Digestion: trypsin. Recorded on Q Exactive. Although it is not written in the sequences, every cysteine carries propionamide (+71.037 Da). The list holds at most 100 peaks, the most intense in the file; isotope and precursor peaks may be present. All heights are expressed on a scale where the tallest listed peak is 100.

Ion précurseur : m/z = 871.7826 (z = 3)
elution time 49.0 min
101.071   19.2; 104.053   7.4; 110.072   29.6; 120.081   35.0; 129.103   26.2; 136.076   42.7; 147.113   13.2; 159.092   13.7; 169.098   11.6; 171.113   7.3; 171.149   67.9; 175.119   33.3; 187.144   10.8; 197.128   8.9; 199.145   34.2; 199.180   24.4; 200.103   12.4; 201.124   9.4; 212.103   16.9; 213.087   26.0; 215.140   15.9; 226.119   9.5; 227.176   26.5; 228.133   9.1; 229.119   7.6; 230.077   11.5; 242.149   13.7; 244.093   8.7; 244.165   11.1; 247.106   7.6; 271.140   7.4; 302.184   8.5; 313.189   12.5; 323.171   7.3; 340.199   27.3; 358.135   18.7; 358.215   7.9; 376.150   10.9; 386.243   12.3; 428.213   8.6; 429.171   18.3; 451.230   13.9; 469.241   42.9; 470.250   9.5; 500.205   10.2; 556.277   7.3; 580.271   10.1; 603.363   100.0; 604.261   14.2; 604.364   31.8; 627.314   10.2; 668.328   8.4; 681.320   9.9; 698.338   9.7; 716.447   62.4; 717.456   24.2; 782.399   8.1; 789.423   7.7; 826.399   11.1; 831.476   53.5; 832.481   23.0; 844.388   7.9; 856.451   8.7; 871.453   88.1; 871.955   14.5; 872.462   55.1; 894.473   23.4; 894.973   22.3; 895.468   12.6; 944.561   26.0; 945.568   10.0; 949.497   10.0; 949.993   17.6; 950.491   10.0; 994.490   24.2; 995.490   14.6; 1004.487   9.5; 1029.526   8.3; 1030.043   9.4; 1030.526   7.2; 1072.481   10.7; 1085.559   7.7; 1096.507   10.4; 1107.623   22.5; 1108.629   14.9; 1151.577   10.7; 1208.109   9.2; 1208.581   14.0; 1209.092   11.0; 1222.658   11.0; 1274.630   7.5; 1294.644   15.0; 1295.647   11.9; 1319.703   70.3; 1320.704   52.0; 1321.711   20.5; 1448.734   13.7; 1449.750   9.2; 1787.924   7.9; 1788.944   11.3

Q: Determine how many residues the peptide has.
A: 23 residues.

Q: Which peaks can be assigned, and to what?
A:
  101.071 imm Q
  120.081 imm F
  136.076 imm Y
  169.098 int(PA)
  171.149 a2+
  175.119 y1+
  199.145 b2+
  200.103 int(QA)
  201.124 int(LD-CO)
  212.103 int(PN)
  213.087 int(PD)
  226.119 int(QP)
  229.119 int(LD)
  230.077 int(ND)
  244.093 int(DQ)
  271.140 int(QAA)
  302.184 y5++
  313.189 b3+
  340.199 int(PNK)
  358.135 int(NDQ)
  376.150 int(PDY)
  428.213 b4+
  429.171 int(NDQA)
  469.241 int(PNKE)
  556.277 b5+
  603.363 y5+
  604.261 int(PDYLD)
  604.364 y5+ M+1
  627.314 b6+
  681.320 b7-NH3+
  698.338 b7+
  716.447 y6+
  717.456 y6+ M+1
  826.399 b8+
  831.476 y7+
  832.481 y7+ M+1
  894.473 y15++
  894.973 y15++ M+1
  895.468 y15++ M+2
  944.561 y8+
  945.568 y8+ M+1
  949.497 y16-H2O++
  949.993 y16-NH3++
  950.491 y16-NH3++ M+1
  1029.526 y18++
  1107.623 y9+
  1108.629 y9+ M+1
  1208.109 y21++
  1222.658 y10+
  1294.644 b12+
  1295.647 b12+ M+1
  1319.703 y11+
  1320.704 y11+ M+1
  1321.711 y11+ M+2
  1448.734 y12+
  1787.924 y15+

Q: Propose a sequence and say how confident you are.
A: VVNDQAAQPNKEPDYLDIPAFLR (confidence 0.99)